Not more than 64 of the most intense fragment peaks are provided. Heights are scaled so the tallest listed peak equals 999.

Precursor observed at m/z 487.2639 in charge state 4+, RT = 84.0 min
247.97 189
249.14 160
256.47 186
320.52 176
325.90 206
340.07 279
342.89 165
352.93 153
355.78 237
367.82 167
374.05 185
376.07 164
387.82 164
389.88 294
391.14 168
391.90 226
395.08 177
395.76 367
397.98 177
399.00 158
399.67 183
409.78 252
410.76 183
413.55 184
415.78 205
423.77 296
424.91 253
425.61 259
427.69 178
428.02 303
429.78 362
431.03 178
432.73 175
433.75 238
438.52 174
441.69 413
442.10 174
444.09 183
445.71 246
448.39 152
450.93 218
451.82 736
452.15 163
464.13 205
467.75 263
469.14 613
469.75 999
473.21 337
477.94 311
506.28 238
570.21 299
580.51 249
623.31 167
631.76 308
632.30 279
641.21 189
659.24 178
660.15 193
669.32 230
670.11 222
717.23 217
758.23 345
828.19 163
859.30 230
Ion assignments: 247.97 -> y(2) +TK, 376.07 -> y(3) +K, 473.21 -> y(4) +P, 659.24 -> y(6) +DA, 758.23 -> y(7) +V, 859.30 -> y(8) +T, 570.21 -> b(5), 669.32 -> b(6) +V
Call: EGRINVVDGFTVDAPKTK - confident
PTMs: none
Calculated mass: 1945.0269 Da
Mass error: -0.2 ppm
Bond coverage: 8 of 17
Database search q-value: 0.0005
Protein match: Large ribosomal subunit protein uL4 (rplD, Q0K620)
Protein positions: 120-137

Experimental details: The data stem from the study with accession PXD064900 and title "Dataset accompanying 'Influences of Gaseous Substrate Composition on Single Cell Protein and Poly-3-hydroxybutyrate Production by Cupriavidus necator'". The material is from Cupriavidus necator H16. The sample: strain: H16 (ATCC 17699); material: cell pellet; medium: defined minimal medium DSM 55 modified. Protein cleavage by trypsin. The mass spectrometer was Orbitrap Fusion Lumos. MS2 resolution: low (0.5 m/z tolerance).